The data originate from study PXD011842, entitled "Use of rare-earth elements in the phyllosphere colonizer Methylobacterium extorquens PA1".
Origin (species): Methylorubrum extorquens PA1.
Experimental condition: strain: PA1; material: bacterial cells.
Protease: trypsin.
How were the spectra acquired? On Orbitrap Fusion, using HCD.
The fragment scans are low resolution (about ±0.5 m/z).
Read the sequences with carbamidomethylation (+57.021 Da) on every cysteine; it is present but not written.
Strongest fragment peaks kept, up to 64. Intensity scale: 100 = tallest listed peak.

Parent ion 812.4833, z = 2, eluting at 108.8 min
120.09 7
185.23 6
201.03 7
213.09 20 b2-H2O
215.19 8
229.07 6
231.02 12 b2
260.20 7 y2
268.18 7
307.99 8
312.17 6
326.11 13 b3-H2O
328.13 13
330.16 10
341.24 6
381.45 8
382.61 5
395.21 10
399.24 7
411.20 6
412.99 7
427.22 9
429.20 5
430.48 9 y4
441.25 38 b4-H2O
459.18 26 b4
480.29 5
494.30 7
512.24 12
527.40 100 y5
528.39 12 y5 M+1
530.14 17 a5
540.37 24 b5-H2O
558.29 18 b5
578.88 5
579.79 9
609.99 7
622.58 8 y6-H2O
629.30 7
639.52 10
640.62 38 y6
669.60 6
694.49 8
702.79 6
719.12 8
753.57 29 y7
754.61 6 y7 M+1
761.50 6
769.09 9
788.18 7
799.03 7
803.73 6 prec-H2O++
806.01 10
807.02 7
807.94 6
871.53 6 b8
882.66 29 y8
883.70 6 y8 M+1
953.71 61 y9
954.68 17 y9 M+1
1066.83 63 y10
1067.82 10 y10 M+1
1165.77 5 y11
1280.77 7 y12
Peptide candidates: {"ETLDVLAEILPGIIK": "high, 99%"}
Modifications: none
Formula: C75H130N16O23
Calculated monoisotopic mass: 1622.9495 Da
Precursor mass error: +1.6 ppm
Matched intensity: 68%
Cleavages seen: 11 of 14
Protein match: Glycine--tRNA ligase beta subunit (glyS, B7KUK7)
Residues whose order the peaks leave open: E1-T2, G12-I13, I14-K15